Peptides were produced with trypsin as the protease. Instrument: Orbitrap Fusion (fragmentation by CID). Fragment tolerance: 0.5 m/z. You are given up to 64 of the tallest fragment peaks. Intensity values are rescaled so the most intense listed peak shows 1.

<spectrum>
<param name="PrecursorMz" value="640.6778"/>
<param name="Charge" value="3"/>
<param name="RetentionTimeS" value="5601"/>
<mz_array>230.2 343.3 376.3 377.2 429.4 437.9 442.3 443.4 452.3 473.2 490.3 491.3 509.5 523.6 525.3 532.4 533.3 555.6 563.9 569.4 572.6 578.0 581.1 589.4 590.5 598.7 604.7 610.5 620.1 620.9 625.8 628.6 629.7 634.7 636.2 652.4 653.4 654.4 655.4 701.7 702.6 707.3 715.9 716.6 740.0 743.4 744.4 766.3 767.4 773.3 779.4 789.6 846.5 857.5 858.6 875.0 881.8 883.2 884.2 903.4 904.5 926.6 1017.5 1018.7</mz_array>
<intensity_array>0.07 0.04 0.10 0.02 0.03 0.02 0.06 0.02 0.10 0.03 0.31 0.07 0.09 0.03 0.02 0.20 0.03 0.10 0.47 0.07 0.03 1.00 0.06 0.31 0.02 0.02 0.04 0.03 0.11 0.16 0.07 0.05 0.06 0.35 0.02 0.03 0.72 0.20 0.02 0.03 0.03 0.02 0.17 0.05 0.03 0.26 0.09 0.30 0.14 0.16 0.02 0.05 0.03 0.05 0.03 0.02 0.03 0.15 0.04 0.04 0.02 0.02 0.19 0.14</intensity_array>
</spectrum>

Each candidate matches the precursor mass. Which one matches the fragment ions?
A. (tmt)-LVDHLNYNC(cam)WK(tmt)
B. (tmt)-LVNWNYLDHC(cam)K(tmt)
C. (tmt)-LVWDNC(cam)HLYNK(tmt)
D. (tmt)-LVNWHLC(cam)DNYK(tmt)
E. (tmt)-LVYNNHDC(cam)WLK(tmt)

C.

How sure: 0.99
Peak assignments: b1 343.3; y1 376.3; y1+i 377.2; b5^2 429.4; b2 442.3; b2+i 443.4; y5^2 452.3; y2 490.3; y2+i 491.3; b6^2 509.5; y6^2 532.4; b7^2 578.0; y7^2 589.4; y3 653.4; y3+i 654.4; b9^2 715.9; y9^2 740.0; b4 743.4; b4+i 744.4; y4 766.3; y4+i 767.4; b10^2 773.3; y10^2 789.6; b5 857.5; b5+i 858.6; y5 903.4; y5+i 904.5; b6 1017.5